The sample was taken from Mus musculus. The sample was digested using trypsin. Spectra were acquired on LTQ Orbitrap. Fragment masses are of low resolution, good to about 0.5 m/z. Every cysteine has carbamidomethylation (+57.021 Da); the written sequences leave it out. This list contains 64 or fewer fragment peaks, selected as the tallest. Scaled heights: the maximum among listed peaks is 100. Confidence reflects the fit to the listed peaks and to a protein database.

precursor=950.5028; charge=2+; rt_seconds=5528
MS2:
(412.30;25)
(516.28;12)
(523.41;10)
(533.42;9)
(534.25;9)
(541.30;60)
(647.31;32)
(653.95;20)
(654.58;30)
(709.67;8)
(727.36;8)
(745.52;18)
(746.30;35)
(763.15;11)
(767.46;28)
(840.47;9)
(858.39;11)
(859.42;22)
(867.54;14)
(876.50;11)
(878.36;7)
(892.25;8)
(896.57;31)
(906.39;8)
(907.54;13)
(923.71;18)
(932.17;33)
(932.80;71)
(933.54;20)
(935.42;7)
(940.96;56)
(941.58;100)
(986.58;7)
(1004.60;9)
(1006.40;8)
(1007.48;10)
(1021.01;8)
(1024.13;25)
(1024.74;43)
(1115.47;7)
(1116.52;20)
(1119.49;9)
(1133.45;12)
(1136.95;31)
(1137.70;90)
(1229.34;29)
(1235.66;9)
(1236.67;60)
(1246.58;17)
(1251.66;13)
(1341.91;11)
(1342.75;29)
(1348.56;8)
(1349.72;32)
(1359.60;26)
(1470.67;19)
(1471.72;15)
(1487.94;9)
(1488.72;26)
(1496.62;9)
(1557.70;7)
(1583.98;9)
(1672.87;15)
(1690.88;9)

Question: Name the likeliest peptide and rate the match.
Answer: QSTSFLVLQEILESDGK[+6.0201] (very strong, 99%)

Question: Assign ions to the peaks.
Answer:
mz,ion
412.30,y(4)+
523.41,a(5)+ or y(5)-H2O+
533.42,b(5)-H2O+
541.30,y(5)+
647.31,b(6)-NH3+
654.58,y(6)+
745.52,b(7)-H2O+
746.30,b(7)-NH3+
767.46,y(7)+
858.39,b(8)-H2O+
859.42,b(8)-NH3+
876.50,b(8)+
878.36,y(8)-H2O+
896.57,y(8)+
941.58,parent-H2O++
986.58,b(9)-H2O+
1004.60,b(9)+
1007.48,y(9)-NH3+
1024.74,y(9)+
1115.47,b(10)-H2O+
1116.52,b(10)-NH3+
1133.45,b(10)+
1137.70,y(10)+
1236.67,y(11)+
1246.58,b(11)+
1341.91,b(12)-H2O+
1342.75,b(12)-NH3+
1349.72,y(12)+
1359.60,b(12)+
1488.72,b(13)+
1496.62,y(13)+
1557.70,b(14)-H2O+
1583.98,y(14)+
1672.87,b(15)-H2O+
1690.88,b(15)+